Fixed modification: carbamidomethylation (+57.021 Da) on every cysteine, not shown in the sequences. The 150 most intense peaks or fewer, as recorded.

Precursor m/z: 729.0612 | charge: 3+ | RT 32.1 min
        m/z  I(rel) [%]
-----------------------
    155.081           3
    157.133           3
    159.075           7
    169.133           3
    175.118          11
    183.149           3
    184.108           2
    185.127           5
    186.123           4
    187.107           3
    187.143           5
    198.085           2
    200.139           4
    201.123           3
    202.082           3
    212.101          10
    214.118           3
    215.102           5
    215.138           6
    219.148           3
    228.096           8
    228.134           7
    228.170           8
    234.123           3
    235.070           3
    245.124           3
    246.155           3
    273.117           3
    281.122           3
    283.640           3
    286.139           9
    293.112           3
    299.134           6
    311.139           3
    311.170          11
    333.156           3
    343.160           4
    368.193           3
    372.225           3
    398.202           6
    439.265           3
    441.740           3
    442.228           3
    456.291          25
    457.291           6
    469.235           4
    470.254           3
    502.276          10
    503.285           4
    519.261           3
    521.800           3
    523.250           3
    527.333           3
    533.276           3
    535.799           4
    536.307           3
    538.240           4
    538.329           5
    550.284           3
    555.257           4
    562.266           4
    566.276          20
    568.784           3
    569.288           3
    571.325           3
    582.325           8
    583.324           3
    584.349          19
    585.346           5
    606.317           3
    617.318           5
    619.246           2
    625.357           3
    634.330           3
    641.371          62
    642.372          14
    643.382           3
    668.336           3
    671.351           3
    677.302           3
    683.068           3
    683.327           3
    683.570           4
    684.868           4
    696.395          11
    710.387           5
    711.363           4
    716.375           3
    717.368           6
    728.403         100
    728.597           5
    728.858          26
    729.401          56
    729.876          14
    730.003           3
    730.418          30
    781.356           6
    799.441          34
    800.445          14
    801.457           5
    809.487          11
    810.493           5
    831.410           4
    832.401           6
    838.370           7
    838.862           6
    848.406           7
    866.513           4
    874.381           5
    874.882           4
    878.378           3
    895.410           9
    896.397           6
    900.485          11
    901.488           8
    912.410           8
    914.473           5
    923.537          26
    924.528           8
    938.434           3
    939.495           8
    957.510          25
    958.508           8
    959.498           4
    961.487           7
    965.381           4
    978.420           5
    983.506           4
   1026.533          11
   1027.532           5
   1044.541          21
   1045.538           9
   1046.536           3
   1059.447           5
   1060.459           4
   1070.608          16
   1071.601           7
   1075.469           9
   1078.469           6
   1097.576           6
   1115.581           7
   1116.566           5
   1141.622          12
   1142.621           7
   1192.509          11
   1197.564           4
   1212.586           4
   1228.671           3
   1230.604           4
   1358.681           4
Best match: KVPNVSAIGGFASGTASGGAPLAR
Probability correct: 0.99
Error: -1.5 ppm
Share of listed intensity explained: 47%
Bond coverage: 19 of 23
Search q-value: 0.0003
Order not shown by the fragments: K1-V2, P3-N4, A16-S17, P21-L22
Peak identities: internal-AI-CO 157.133; internal-SA 159.075; y1 175.118; internal-PN-CO 184.108; internal-AI 185.127; internal-NV-CO 186.123; internal-VS 187.107; internal-SGG 202.082; internal-PN 212.101; internal-NV 214.118; internal-IGG 228.134; b2 228.170; y2 246.155; internal-ASGG 273.117; internal-VPN 311.170; internal-GGFA 333.156; internal-PNVS 398.202; b4 439.265; y10-H2O++ 441.740; y10-NH3++ 442.228; y4 456.291; y4 13C 457.291; y11-H2O++ 470.254; y5 527.333; b11++ 535.799; b5 538.329; b12++ 571.325; internal-PNVSAI 582.325; internal-PNVSAI 13C 583.324; y6 584.349; b13-NH3++ 606.317; b6 625.357; b14-H2O++ 634.330; y7 641.371; y7 13C 642.372; b15-H2O++ 684.868; b7 696.395; y8-H2O 710.387; y8-NH3 711.363; y9 799.441; y9 13C 800.445; b8 809.487; b8 13C 810.493; b9 866.513; y10 900.485; y10 13C 901.488; b10 923.537; y11-H2O 939.495; y11 957.510; y11 13C 958.508; y12-H2O 1026.533; y12-H2O 13C 1027.532; y12 1044.541; y12 13C 1045.538; y12 13C2 1046.536; b11 1070.608; y13-H2O 1097.576; y13 1115.581; b12 1141.622; b12 13C 1142.621; b13 1228.671; y16-H2O 1358.681

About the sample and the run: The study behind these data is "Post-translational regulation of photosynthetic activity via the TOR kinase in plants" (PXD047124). The sample originates from Nicotiana benthamiana. Recorded for this sample: material: leaf. Protein cleavage by trypsin. Recorded with HCD fragmentation (instrument: Q Exactive).